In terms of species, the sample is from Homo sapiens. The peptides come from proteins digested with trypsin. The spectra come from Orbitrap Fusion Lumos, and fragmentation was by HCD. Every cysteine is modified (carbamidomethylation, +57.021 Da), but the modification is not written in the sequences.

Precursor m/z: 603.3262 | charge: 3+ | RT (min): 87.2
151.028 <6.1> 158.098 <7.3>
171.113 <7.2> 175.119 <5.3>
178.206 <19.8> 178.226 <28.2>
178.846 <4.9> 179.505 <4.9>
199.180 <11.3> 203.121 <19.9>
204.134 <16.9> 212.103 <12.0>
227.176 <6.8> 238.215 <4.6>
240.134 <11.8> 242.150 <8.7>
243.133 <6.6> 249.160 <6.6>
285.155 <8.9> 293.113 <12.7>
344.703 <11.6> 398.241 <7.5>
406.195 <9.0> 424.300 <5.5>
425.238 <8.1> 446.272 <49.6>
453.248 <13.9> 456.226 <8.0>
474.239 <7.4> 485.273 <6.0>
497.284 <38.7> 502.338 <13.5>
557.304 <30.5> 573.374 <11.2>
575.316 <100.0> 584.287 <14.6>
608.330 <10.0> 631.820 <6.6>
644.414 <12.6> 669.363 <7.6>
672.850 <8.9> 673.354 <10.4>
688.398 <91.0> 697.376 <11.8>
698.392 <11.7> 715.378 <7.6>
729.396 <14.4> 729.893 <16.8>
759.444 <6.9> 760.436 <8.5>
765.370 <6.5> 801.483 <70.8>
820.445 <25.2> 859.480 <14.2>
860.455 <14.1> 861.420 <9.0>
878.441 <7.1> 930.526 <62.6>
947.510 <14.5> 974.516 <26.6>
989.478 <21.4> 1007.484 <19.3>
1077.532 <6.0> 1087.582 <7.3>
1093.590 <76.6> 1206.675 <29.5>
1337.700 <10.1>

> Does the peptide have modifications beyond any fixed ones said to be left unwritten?
Yes, the peptide bears a diglycine remnant of ubiquitin on K14.

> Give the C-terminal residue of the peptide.
Lysine, symbol K.

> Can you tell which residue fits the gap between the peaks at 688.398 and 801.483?
The step is 113.085; leucine or isoleucine (L/I) has residue mass 113.084 and matches it.

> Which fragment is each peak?
| m/z | ion |
|---|---|
| 204.134 | y2 +GK |
| 446.272 | y3 +K[GG] |
| 575.316 | y4 +E |
| 688.398 | y5 +I |
| 344.703 | y5++ |
| 801.483 | y6 +L |
| 930.526 | y7 +E |
| 1093.590 | y8 +Y |
| 1206.675 | y9 +L |
| 669.363 | y10++ +M |
| 242.150 | b3 +AGL |
| 715.378 | b8 |
| 878.441 | b9 +Y |
| 1007.484 | b10 +E |
| 557.304 | y4-H2O |
| 860.455 | y15-NH3++ |
| 453.248 | b6-H2O |
| 584.287 | b7-H2O |
| 697.376 | b8-H2O |
| 989.478 | b10-H2O |
| 171.113 | int GL |
| 199.180 | int LI-CO |
| 227.176 | int LI |
| 243.133 | int EL |
| 293.113 | int YE |
| 406.195 | int LYE |
| 485.273 | int IEK[GG] |

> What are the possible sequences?
AGLGTAMLYELIEK[GG]GK
Conf.: secure
Competing matches: n/a